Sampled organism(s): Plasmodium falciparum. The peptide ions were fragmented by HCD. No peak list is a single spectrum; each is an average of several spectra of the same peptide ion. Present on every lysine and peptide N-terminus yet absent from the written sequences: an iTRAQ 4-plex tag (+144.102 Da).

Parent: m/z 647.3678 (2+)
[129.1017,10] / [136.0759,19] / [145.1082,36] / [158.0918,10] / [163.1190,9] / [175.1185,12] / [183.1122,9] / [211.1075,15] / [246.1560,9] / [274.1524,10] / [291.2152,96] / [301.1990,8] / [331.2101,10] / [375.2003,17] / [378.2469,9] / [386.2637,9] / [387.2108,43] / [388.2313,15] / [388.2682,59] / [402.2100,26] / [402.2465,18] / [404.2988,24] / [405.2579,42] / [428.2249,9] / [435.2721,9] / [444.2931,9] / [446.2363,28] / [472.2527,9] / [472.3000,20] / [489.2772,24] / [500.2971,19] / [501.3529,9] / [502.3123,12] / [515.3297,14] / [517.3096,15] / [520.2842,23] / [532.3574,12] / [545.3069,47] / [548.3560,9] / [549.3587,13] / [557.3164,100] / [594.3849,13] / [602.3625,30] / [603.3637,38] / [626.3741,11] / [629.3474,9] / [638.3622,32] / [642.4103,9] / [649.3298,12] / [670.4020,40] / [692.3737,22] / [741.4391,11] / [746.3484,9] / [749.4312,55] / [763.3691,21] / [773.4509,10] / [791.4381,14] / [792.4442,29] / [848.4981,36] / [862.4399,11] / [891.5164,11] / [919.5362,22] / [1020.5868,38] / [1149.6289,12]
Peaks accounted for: 145.1082 -> tag ion; 158.0918 -> y1-NH3+; 175.1185 -> y1+; 246.1560 -> a1+; 274.1524 -> b1+; 375.2003 -> b2+; 428.2249 -> b3-H2O+; 446.2363 -> b3+; 472.2527 -> y4-NH3+; 489.2772 -> y4+; 517.3096 -> a4+; 545.3069 -> b4+; 602.3625 -> y5+; 638.3622 -> p-H2O++; 692.3737 -> b5+; 749.4312 -> y6+; 848.4981 -> y7+; 1020.5868 -> y9+
Leading candidate: ETAVFINISR (confidence 99%)
Mods: only the fixed ones
Calculated monoisotopic mass: 1292.7210 Da
Bond coverage: 7 of 9
Stretches of unproven order: N7-S9